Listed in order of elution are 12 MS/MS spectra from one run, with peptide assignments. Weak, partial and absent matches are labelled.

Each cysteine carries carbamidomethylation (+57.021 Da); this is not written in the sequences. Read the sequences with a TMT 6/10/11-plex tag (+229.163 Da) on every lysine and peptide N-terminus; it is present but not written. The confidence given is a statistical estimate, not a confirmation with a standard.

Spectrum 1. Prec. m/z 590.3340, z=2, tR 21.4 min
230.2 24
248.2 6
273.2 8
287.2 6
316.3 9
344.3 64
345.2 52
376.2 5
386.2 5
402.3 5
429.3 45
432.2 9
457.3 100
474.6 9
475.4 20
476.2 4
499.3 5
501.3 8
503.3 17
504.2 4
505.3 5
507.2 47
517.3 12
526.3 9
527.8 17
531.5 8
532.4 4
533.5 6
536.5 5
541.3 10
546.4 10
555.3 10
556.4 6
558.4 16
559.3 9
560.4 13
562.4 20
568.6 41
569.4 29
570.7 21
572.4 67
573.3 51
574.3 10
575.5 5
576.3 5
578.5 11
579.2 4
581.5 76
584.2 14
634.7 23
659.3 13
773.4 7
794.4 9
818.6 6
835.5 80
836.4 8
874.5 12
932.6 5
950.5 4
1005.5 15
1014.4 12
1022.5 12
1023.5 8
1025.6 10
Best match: unknown

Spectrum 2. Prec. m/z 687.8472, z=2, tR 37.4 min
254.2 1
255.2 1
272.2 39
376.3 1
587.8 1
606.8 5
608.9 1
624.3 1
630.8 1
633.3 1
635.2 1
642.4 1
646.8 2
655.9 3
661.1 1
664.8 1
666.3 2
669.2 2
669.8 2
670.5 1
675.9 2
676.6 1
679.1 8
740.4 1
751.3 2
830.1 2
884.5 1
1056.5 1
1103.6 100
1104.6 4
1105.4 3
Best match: unidentified

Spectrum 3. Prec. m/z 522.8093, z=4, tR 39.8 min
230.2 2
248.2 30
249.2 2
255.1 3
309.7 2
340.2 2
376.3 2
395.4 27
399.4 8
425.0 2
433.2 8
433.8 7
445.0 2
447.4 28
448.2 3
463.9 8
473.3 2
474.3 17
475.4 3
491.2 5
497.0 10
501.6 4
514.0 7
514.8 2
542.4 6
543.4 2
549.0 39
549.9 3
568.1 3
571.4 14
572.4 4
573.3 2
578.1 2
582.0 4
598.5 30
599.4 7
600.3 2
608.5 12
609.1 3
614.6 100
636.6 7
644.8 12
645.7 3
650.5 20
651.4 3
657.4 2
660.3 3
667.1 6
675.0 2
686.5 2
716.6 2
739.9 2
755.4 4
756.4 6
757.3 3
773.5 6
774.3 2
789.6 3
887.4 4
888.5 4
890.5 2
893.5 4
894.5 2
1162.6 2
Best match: no peptide assigned

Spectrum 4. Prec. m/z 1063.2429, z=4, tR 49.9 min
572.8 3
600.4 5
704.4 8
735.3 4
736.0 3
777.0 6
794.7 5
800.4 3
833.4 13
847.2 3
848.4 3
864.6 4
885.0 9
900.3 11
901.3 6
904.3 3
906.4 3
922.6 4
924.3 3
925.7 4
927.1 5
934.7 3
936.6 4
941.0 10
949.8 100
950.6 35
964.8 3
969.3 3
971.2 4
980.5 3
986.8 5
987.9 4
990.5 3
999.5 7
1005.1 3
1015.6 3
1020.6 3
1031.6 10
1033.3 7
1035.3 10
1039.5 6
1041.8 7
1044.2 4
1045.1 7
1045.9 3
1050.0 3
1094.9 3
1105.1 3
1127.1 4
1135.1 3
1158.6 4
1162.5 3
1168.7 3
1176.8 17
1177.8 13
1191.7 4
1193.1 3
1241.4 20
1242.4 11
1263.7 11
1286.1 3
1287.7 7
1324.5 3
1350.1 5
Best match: not identified

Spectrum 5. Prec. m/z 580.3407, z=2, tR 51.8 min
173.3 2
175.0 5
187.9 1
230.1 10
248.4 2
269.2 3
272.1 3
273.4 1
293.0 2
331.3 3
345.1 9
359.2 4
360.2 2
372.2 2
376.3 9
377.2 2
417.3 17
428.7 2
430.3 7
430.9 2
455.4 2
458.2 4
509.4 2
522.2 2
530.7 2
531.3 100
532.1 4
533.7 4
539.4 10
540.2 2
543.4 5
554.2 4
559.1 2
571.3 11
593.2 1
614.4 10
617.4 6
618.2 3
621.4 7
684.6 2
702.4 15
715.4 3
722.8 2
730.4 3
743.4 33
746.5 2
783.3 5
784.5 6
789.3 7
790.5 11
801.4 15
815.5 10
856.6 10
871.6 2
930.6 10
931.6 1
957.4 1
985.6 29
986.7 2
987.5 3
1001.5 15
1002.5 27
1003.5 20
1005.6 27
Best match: no reliable match

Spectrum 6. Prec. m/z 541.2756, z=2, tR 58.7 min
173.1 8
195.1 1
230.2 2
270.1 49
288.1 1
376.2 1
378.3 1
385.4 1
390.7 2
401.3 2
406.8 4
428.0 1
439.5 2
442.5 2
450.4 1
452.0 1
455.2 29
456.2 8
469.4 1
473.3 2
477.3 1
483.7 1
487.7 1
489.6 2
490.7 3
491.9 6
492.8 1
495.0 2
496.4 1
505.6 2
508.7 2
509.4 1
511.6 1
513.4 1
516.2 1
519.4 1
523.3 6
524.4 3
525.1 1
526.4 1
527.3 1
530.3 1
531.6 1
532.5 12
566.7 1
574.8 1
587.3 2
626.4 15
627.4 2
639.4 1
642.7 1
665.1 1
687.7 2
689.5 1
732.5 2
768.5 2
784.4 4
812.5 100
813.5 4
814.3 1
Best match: QMHWPPG
Confidence: 30%
Peak annotations:
173.1	y2
270.1	y3
406.8	b4++
455.2	b5++
456.2	y4
532.5	precursor-H2O++
626.4	b3
627.4	b3 isotope
784.4	a4
812.5	b4
813.5	b4 isotope

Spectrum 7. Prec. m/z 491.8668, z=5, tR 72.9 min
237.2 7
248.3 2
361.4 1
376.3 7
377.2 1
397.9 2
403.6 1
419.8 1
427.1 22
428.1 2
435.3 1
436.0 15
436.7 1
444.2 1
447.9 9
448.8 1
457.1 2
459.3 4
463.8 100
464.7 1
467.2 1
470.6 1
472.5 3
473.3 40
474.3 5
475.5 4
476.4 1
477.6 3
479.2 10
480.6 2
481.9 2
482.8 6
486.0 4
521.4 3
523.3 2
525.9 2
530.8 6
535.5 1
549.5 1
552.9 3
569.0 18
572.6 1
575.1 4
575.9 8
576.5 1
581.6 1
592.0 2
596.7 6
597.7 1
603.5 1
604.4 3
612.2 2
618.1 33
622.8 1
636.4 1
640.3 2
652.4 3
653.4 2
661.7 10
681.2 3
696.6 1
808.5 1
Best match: unassigned

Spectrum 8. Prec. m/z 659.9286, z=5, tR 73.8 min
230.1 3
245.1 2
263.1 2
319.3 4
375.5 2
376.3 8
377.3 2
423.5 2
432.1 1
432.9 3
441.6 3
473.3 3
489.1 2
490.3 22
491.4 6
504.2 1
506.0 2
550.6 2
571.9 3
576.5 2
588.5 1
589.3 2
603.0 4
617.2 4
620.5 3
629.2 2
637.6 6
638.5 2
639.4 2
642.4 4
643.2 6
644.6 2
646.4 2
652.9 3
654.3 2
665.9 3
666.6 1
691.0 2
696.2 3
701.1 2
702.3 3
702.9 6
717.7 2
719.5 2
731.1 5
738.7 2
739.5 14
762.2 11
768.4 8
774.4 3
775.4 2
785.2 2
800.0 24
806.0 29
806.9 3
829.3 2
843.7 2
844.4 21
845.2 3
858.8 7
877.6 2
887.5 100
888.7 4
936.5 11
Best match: no confident match

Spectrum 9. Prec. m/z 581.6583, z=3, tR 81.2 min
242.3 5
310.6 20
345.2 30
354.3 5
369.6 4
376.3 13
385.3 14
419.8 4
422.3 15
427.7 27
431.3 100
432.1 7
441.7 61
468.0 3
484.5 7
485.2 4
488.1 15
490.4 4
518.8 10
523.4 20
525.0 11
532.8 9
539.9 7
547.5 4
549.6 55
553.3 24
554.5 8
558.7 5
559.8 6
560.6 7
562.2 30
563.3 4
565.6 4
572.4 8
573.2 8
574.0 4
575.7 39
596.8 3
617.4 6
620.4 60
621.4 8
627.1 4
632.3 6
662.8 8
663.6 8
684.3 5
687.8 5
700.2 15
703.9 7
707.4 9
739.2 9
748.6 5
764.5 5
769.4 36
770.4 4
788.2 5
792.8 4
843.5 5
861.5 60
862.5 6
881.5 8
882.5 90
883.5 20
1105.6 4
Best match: no confident match

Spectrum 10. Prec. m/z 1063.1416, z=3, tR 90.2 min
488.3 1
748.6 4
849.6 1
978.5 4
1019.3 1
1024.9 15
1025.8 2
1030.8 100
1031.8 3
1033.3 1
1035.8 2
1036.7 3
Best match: NTFTAWS[Phospho]DEESDYEIDDRDVNK
Confidence: 30%
Runners-up: NTFT[Phospho]AWSDEESDYEIDDRDVNK, probability 15%; NT[Phospho]FTAWSDEESDYEIDDRDVNK, probability 15%
The fragments leave the site open.
Peak annotations for the first candidate:
748.6	y10++
978.5	y14++
1030.8	precursor-H3PO4+++
1035.8	y15++

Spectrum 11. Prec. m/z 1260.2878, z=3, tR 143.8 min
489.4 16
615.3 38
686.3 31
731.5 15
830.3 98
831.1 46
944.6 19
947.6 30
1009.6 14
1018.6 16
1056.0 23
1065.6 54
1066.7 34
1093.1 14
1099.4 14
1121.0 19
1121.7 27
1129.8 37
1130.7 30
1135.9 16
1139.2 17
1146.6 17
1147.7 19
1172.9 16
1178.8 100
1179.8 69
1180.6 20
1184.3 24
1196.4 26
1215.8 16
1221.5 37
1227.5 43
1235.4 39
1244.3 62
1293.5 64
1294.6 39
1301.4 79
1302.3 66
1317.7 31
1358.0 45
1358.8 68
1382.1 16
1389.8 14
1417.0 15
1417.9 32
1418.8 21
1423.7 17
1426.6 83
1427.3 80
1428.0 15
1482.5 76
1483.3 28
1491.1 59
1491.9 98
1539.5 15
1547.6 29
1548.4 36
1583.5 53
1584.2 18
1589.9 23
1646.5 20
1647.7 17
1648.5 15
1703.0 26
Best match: not identified

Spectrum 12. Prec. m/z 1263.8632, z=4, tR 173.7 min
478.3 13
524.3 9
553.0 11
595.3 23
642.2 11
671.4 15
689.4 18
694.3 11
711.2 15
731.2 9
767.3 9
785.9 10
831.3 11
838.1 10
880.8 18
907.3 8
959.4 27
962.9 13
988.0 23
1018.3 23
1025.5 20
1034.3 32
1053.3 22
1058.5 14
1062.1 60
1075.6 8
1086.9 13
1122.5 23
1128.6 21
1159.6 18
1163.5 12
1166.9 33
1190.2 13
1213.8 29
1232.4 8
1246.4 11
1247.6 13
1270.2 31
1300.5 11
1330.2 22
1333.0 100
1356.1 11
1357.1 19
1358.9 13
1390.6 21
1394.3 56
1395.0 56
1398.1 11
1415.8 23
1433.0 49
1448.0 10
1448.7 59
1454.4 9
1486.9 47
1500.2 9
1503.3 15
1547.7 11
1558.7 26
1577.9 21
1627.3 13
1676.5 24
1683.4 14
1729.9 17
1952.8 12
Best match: unidentified

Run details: The sample under study is from Homo sapiens. Proteins were subjected to digestion with trypsin. Acquisition details: instrument Orbitrap Fusion Lumos, fragmentation CID. MS2 resolution: low (0.5 m/z tolerance).